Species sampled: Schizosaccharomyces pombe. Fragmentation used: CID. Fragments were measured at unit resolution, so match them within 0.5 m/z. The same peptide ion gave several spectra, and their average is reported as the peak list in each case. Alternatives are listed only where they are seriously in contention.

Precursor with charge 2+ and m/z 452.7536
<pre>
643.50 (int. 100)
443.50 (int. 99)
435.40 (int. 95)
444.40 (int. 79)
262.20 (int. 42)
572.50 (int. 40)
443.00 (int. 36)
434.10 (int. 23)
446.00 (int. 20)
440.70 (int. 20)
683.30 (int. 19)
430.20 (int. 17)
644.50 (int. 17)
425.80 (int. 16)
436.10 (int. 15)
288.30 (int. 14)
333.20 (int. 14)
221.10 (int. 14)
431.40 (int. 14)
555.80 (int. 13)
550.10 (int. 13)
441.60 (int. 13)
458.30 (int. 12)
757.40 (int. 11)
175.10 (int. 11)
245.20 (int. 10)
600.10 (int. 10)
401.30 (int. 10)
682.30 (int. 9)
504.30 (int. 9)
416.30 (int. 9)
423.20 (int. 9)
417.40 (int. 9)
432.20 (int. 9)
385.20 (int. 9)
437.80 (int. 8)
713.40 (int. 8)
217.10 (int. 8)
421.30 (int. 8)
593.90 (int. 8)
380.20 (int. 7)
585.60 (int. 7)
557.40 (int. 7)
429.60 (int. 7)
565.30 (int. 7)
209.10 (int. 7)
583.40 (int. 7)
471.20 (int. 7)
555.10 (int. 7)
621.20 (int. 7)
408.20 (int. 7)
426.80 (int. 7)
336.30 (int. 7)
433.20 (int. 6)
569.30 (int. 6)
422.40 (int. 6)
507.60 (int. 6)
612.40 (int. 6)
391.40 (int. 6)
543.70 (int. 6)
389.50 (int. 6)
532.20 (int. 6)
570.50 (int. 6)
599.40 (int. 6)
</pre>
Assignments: 175.10 (y1 +R); 288.30 (y2 +L); 401.30 (y3 +L); 458.30 (y4 +G); 572.50 (y5 +N); 643.50 (y6 +A); 757.40 (y7 +N); 262.20 (b2 +FN); 333.20 (b3 +A); 504.30 (b5 +NG); 245.20 (b2-NH3); 430.20 (b4-NH3); 599.40 (b6-H2O); 713.40 (b7-NH3); 443.50 (p-H2O++); 644.50 (y6 iso1)
Leading candidate: FNANGLLR (0.99)
Modified residues: none
Elemental formula: C40H65N13O11
Theoretical neutral mass: 903.4926 Da
Share of listed intensity explained: 40%